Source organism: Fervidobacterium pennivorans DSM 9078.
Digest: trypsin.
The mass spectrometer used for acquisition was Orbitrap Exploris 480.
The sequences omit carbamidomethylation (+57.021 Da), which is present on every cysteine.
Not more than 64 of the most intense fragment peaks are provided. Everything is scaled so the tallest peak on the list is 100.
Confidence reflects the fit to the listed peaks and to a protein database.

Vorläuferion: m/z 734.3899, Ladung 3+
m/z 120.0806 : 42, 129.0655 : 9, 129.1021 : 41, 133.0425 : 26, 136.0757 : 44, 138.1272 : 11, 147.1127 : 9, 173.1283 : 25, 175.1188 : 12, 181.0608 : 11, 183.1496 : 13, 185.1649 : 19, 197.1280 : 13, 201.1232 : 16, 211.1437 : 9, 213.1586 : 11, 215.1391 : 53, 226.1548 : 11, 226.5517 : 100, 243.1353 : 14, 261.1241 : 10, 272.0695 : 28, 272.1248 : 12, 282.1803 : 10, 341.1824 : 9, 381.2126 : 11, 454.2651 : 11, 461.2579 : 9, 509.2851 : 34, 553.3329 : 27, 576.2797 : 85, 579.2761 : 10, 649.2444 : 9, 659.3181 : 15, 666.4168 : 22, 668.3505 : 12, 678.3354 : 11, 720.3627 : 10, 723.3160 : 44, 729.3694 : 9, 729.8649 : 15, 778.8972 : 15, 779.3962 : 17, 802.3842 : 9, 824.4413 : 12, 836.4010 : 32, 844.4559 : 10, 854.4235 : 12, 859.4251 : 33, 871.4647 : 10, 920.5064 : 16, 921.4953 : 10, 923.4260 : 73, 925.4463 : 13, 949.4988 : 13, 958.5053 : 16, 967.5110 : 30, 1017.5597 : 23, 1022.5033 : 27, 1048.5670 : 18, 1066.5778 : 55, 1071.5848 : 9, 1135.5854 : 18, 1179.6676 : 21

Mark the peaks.
mz,ion
147.1127,y(1) +K
576.2797,y(5)
723.3160,y(6) +M(ox)
836.4010,y(7) +I
923.4260,y(8) +S
1022.5033,y(9) +V
1135.5854,y(10) +L
844.4559,y(15)++
243.1353,b(2) +EI
854.4235,b(8)
967.5110,b(9) +I
1066.5778,b(10) +V
1179.6676,b(11) +L
129.1021,y(1)-H2O
201.1232,y(2)-NH3
659.3181,y(6)-CH4SO
958.5053,y(9)-CH4SO
1071.5848,y(10)-CH4SO
381.2126,b(4)-H2O
949.4988,b(9)-H2O
1048.5670,b(10)-H2O
215.1391,a(2)
272.1248,int GVD
341.1824,int DPK
454.2651,int PKDI
553.3329,int PKDIV
666.4168,int PKDIVL
133.0425,immonium C(cam)

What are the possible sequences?
EIGVDPKDIVLVSIM(ox)PCTAK (99%)

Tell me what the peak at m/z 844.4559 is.
It is y(15)++ at m/z 844.4559: the last 15 residues (PKDIVLVSIMPCTAK), charge 2+.

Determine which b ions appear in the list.
b2, b8, b9, b10 and b11.